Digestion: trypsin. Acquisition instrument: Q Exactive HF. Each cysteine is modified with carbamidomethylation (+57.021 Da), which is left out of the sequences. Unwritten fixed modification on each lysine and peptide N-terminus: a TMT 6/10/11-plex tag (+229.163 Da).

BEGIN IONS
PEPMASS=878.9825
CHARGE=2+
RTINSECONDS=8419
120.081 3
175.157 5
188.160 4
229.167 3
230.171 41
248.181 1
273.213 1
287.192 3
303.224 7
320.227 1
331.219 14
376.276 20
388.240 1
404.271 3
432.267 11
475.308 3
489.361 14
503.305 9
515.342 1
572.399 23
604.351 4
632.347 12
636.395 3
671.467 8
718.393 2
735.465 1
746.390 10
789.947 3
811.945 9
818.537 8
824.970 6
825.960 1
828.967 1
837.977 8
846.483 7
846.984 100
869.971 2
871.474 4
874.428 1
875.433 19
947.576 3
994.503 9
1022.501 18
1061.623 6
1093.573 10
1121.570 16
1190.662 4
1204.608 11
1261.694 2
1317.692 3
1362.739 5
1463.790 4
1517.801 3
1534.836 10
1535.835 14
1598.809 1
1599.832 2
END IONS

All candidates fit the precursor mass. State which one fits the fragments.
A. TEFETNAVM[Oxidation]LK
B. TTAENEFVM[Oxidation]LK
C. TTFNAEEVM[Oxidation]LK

(B)

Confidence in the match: very strong, 99%
Peak annotations: 376.276 y1, 489.361 y2, 636.395 y3, 735.465 y4, 331.219 b1, 432.267 b2, 503.305 b3, 632.347 b4, 746.390 b5, 875.433 b6, 1022.501 b7, 1121.570 b8, 572.399 y3-CH4SO, 671.467 y4-CH4SO, 818.537 y5-CH4SO, 947.576 y6-CH4SO, 1061.623 y7-CH4SO, 1190.662 y8-CH4SO, 1261.694 y9-CH4SO, 1204.608 b9-CH4SO, 1317.692 b10-CH4SO, 303.224 a1, 404.271 a2, 475.308 a3, 604.351 a4, 718.393 a5, 994.503 a7, 1093.573 a8, 846.984 parent-CH4SO++, 869.971 parent-H2O++, 120.081 immonium F, 230.171 tag ion